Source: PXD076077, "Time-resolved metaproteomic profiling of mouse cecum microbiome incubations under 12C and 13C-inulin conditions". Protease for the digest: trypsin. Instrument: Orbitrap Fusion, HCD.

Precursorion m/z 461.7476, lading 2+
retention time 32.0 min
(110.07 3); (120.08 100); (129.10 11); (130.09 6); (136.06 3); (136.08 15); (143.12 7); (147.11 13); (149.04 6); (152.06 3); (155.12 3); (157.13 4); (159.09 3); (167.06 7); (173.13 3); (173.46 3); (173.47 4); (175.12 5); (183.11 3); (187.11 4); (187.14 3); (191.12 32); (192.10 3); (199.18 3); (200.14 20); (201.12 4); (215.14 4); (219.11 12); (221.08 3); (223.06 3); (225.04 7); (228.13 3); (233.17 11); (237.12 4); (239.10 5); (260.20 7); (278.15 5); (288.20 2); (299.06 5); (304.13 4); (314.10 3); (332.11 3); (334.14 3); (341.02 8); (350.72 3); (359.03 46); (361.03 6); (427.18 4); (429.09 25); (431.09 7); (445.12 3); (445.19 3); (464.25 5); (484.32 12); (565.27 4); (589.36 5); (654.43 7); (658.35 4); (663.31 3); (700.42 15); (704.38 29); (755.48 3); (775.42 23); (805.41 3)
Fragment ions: 147.11 [y_1], 260.20 [y_2], 589.36 [y_5], 704.38 [y_6], 775.42 [y_7], 219.11 [b_2], 334.14 [b_3], 129.10 [y_1-H2O], 130.09 [y_1-NH3], 191.12 [a_2], 173.13 [int. SL-CO], 183.11 [int. SL-H2O], 201.12 [int. SL], 314.10 [int. DES-H2O], 332.11 [int. DES], 445.19 [int. DESL], 120.08 [immonium F]
Candidate peptides:
#1 FADESLLK, 0.95
Modifications: none; Calculated monoisotopic mass: 921.4807 Da; Precursor mass error: -0.1 ppm; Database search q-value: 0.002; Observed mass: 921.481 Da